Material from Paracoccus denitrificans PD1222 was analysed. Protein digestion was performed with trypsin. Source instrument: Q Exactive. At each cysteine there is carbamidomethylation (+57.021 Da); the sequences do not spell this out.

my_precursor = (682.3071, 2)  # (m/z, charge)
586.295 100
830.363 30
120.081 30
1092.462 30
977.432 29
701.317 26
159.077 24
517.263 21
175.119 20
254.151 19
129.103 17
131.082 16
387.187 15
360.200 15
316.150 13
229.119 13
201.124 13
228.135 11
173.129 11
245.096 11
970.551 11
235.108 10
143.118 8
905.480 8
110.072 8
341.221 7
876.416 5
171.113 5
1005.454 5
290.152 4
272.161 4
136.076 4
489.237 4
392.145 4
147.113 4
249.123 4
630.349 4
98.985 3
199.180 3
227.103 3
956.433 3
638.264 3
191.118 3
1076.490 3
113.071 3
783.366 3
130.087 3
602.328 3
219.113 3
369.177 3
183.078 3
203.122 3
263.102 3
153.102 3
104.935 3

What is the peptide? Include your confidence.
1) ASLDFEDPEGQR, 99%

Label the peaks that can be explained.
120.081 (immonium F); 131.082 (a(2)); 159.077 (b(2)); 173.129 (int SL-CO); 175.119 (y(1)); 201.124 (int SL); 227.103 (int PE); 229.119 (int LD); 235.108 (int DF-CO); 254.151 (b(3)-H2O); 263.102 (int DF); 272.161 (b(3)); 316.150 (int SLD); 360.200 (y(3)); 369.177 (b(4)-H2O); 387.187 (b(4)); 392.145 (int DFE); 586.295 (y(5)); 701.317 (y(6)); 830.363 (y(7)); 977.432 (y(8)); 1092.462 (y(9))

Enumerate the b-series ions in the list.
b2, b3 and b4.

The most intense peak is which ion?
That's y(5) at m/z 586.295, in other words the last 5 residues (PEGQR), charge 1+.

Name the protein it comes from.
Glyoxalase/bleomycin resistance protein/dioxygenase (Pden_0328, A1AYU8), residues 112 to 123.